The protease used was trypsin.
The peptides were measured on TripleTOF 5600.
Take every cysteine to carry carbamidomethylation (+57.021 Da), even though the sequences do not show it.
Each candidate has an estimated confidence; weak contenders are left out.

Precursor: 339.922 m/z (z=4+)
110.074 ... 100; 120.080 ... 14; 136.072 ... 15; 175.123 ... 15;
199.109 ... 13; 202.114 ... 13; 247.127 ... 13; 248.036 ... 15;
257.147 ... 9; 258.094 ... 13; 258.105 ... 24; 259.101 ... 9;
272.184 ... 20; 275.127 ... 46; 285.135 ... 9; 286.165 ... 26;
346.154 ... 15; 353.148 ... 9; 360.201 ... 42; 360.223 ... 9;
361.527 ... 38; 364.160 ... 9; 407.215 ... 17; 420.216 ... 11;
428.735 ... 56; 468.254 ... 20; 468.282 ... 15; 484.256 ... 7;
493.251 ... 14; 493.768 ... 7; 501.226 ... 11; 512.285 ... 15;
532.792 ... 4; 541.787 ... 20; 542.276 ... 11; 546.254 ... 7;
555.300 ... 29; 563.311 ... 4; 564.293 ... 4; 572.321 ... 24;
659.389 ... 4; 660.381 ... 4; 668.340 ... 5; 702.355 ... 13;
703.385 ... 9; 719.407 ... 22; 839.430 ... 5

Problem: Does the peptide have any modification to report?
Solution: None to report.

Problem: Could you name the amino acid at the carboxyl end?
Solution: R, that is, arginine.

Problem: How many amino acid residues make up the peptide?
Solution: Residue count: 11.

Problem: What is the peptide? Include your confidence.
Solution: HHPEHFSGRPR, 0.99

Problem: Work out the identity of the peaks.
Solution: 110.07 -> immonium H; 120.08 -> immonium F; 175.12 -> y1; 247.13 -> a2; 275.13 -> b2; 360.20 -> y6^2+; 361.53 -> y9^3+; 407.22 -> y10^3+; 420.22 -> y7-NH3^2+; 428.74 -> y7^2+; 484.26 -> y8-H2O^2+; 493.25 -> y8^2+; 501.23 -> b4; 541.79 -> y9^2+; 555.30 -> y5-NH3; 572.32 -> y5; 702.36 -> y6-NH3; 719.41 -> y6; 839.43 -> y7-NH3

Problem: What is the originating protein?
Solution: Fibronectin (FN1, P02751), residues 1483 to 1493.

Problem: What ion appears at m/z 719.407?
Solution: m/z 719.407: y6, the last 6 residues (FSGRPR), charge 1+.